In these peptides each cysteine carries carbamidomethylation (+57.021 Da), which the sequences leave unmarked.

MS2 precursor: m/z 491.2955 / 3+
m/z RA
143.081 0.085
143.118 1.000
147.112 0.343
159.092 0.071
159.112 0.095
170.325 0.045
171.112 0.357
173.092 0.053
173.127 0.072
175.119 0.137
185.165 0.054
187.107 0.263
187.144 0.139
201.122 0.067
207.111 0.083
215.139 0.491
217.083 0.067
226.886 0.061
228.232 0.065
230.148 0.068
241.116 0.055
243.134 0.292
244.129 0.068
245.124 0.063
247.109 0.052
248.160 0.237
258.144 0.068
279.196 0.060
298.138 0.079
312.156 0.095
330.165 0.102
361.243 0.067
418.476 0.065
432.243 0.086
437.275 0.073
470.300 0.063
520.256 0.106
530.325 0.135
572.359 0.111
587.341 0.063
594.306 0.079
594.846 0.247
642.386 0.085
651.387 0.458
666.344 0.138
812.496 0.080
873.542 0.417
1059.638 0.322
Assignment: AVLESVGVKDILTK
Match confidence: very high
Other candidates: n/a
Mass error: -0.7 ppm
Explained intensity: 74%
Backbone bonds with an ion: 7 of 13
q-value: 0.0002
Protein match: Small ribosomal subunit protein uS5 (rpsE, Q6MJ29)
Order not fixed by the main ion series: A1-V2, S5-V6, G7-I11
Matched peaks:
143.12 → a2
147.11 → y1
159.11 → internal-SV-CO
171.11 → b2
187.11 → internal-SV
187.14 → internal-LT-CO
215.14 → internal-LT
217.08 → internal-ES
230.15 → y2-H2O
243.13 → internal-LE
244.13 → internal-KD
248.16 → y2
312.16 → internal-LES-H2O
330.17 → internal-LES
361.24 → y3
437.28 → y8²⁺
470.30 → internal-KDIL
530.33 → y10²⁺
594.85 → y11²⁺
642.39 → y12-H2O²⁺
651.39 → y12²⁺
873.54 → y8
1059.64 → y10

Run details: Sample conditions: organism: Bdellovibrio bacteriovorus; material: cells; extract: whole cell extract; method: Q Exactive, HCD, 120 min gradient. The digesting enzyme was trypsin. Peptide fragmentation: HCD.